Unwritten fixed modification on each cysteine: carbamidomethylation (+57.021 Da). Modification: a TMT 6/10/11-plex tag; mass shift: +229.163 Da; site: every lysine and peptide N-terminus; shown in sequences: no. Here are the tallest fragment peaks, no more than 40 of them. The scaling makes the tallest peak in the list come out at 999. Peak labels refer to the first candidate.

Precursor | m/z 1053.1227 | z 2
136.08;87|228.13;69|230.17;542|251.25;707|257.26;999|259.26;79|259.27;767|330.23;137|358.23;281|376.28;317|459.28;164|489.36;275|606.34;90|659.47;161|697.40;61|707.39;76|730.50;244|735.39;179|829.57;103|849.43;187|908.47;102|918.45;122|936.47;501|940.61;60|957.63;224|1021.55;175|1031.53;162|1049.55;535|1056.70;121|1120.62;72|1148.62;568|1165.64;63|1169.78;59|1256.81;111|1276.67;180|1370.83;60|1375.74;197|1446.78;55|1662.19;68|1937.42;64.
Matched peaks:
mz,ion
1148.62,b8
230.17,tag ion
1049.55,b7
936.47,b6
376.28,y1
358.23,b1
489.36,y2
730.50,y5
957.63,y7
1375.74,b10
849.43,b5
1276.67,b9
735.39,b4
1021.55,a7
459.28,b2
1031.53,b7-H2O
659.47,y4
330.23,a1
918.45,b6-H2O
1056.70,y8
1256.81,y10
829.57,y6
908.47,a6
606.34,b3
707.39,a4
1120.62,a8
228.13,int(VQ)
940.61,y7-NH3
1169.78,y9
1446.78,b11
Top hit: QTFENSLVQVAGILK, probability 99%
Elemental formula: C90[13C]8H163N21[15N]2O27
Calculated mass: 2104.2298 Da
Matched intensity: 67%
Bonds covered: 13 of 14
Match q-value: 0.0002
Source protein: UBC core domain-containing protein (MGAL_10B037495, A0A8B6EK71)
Residues: 288-302
Observed mass: 2104.231 Da
Stretches of unproven order: G12-I13

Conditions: The biological source of the sample is Mytilus galloprovincialis. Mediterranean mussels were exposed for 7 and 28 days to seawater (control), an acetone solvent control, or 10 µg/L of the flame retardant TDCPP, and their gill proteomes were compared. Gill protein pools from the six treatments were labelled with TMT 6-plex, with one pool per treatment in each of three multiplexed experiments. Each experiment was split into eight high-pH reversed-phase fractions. Sample details: run type: fraction series; material: gills; mixed conditions: control, solvent control (acetone) and TDCPP 10 µg/L at 7 and 28 days; extract: high pH reversed-phase peptide fraction; fraction: fraction 7. Digestion of the proteins employed trypsin. Instrument | LTQ Orbitrap Elite.